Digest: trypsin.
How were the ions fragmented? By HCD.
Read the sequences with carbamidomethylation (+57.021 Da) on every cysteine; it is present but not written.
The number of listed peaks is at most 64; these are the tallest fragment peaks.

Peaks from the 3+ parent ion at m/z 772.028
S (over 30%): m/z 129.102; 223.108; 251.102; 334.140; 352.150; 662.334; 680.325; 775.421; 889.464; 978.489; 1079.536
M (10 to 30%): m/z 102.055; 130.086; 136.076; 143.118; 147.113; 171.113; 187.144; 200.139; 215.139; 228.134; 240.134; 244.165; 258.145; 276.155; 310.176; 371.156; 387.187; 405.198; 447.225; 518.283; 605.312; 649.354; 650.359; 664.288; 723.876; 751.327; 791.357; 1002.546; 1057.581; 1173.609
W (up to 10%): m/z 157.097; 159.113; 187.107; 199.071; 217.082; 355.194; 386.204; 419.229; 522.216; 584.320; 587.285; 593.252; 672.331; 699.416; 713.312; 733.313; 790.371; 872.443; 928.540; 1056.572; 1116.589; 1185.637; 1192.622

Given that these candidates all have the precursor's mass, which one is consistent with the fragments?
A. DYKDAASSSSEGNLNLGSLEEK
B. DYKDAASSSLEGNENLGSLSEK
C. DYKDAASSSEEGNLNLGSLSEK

Answer: A

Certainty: firm
Peak annotations: 102.055 imm E; 129.102 y1-H2O; 130.086 y1-NH3; 136.076 imm Y; 147.113 y1; 251.102 a2; 258.145 y2-H2O; 276.155 y2; 386.204 internal KDAA; 387.187 y3-H2O; 405.198 y3; 518.283 y4; 522.216 b4; 593.252 b5; 605.312 y5; 662.334 y6; 664.288 b6; 713.312 b14^2; 733.313 b7-H2O; 751.327 b7; 775.421 y7; 872.443 y8-NH3; 889.464 y8; 1002.546 y9; 1116.589 y10; 1173.609 y11